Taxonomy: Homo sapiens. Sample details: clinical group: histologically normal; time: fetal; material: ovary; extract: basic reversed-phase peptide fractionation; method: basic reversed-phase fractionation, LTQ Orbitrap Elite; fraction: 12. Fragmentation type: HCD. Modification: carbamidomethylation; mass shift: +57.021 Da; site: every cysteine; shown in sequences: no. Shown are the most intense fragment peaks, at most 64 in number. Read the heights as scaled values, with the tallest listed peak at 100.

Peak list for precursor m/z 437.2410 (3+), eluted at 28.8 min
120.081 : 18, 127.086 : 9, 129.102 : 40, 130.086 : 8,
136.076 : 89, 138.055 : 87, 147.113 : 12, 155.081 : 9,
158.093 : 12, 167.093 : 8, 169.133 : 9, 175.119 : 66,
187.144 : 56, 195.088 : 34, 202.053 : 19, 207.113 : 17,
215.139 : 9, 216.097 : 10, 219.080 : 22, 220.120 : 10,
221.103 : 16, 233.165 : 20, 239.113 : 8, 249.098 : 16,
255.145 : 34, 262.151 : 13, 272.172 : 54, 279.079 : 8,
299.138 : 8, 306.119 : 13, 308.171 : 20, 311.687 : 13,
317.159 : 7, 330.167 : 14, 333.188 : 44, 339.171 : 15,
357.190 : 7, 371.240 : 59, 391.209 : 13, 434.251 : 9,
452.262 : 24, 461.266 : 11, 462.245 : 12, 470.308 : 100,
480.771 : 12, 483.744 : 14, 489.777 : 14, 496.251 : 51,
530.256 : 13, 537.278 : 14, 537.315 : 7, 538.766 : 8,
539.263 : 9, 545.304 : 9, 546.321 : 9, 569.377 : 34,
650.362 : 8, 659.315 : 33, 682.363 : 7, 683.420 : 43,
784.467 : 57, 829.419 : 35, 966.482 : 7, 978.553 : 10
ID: AM[+15.9949]IGHTNVVVPR
ID confidence: 0.99
Matched intensity: 41%; Backbone bonds with an ion: 10 of 11; Species: Homo sapiens; Residues the ladder does not order: A1-M2
Peaks accounted for: 175.119: y1; 272.172: y2; 371.240: y3; 470.308: y4; 569.377: y5; 683.420: y6; 784.467: y7; 461.266: y8++; 978.553: y9; 489.777: y9++; 546.321: y10++; 219.080: b2; 158.093: y1-NH3; 255.145: y2-NH3; 452.262: y8-H2O++; 480.771: y9-H2O++; 537.315: y10-H2O++; 155.081: b2-CH4SO; 462.245: b5-CH4SO; 308.171: int IGH